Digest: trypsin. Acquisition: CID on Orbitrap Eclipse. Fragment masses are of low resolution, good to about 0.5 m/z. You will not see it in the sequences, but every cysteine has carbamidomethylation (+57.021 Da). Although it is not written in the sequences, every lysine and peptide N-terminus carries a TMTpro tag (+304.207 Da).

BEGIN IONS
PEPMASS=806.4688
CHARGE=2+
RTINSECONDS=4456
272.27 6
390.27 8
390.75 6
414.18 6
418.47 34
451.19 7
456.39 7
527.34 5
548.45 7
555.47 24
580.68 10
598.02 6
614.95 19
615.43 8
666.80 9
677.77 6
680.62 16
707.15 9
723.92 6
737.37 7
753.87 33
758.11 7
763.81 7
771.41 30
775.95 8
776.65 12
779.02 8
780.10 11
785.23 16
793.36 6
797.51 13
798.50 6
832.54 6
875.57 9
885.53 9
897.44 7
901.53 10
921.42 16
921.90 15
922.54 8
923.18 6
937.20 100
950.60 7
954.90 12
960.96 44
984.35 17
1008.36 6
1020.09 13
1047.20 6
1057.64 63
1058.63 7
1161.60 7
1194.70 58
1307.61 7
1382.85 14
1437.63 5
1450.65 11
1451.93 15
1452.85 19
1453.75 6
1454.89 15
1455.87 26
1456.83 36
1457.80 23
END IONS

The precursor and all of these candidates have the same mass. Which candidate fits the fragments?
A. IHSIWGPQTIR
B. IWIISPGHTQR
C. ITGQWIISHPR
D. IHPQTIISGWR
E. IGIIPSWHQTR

Answer D: IHPQTIISGWR. Totals of matched b and y ions: 7 for A, 5 for B, 5 for C, 9 for D and 7 for E.

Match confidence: 0.95
Annotation: 1057.64 (y9); 1194.70 (y10); 960.96 (y8); 418.47 (b1 or y3); 555.47 (b2); 797.51 (p-H2O^2); 390.27 (a1); 1058.63 (y9 isotope); 832.54 (y7); 527.34 (a2)